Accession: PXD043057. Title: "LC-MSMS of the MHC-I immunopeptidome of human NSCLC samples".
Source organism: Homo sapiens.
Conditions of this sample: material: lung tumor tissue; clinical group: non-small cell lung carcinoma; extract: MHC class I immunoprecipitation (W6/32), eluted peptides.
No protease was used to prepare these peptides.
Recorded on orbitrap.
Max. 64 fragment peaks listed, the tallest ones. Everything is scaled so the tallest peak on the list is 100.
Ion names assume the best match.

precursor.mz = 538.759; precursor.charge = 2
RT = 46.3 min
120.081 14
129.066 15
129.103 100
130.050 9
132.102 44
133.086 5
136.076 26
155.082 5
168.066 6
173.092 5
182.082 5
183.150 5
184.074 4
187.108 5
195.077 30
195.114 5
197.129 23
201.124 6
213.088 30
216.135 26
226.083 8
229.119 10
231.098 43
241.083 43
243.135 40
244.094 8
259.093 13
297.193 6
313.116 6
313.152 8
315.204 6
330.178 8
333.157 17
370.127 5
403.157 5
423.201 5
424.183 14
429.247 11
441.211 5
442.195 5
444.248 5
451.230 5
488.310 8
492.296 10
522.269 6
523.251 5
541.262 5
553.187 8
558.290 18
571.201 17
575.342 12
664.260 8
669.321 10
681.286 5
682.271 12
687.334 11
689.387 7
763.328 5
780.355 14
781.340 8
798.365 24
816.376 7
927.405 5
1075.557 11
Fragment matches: 132.10 [y1 +L] | 488.31 [y4 +KVE] | 575.34 [y5 +S] | 689.39 [y6 +N] | 259.09 [b2 +EE] | 816.38 [b7] | 243.14 [y2-H2O] | 241.08 [b2-H2O] | 370.13 [b3-H2O] | 571.20 [b5-H2O] | 798.37 [b7-H2O] | 927.41 [b8-H2O] | 231.10 [a2] | 297.19 [internal SKV-H2O] | 315.20 [internal SKV] | 330.18 [internal NSK] | 429.25 [internal NSKV] | 444.25 [internal SKVE]
Call: EEENSKVEL
Probability: 99%
Molecular formula: C44H73N11O20 | Calculated monoisotopic mass: 1075.5033 Da | Intensity explained: 35% | Cleavages seen: 6 of 8 | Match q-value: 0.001 | Source protein: Protein CASC3 (CASC3, O15234) | Protein positions: 107-115 | Order not shown by the fragments: K6-V7